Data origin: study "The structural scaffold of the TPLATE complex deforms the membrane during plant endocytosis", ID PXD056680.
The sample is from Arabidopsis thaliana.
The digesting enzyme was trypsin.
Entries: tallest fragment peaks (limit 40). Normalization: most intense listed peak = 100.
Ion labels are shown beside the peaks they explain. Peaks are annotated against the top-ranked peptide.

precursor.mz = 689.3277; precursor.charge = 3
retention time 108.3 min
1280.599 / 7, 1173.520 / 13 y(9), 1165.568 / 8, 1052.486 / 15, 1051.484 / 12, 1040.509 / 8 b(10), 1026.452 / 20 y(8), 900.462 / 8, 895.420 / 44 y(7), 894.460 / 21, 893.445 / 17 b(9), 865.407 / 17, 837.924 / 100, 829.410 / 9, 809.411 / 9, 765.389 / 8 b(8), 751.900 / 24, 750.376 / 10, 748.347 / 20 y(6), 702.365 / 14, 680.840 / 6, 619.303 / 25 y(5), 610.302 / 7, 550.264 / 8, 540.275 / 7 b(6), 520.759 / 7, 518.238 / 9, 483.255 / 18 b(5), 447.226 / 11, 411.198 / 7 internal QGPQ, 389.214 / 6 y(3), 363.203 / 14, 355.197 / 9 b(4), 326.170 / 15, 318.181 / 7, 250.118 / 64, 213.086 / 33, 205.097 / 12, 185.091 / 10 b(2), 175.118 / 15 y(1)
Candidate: PSGIQGPQQFMFETEVDR (confidence 0.99)
PTMs: none | Elemental formula: C90H136N24O30S | Calculated mass: 2064.9575 Da | Matched intensity: 34% | Bonds covered: 12 of 17 | Observed mass: 2064.961 Da | Peptide ends: one end was not made by the enzyme | Residues the ladder does not order: P1-S2, G3-I4, P7-Q8, T14-E15, V16-D17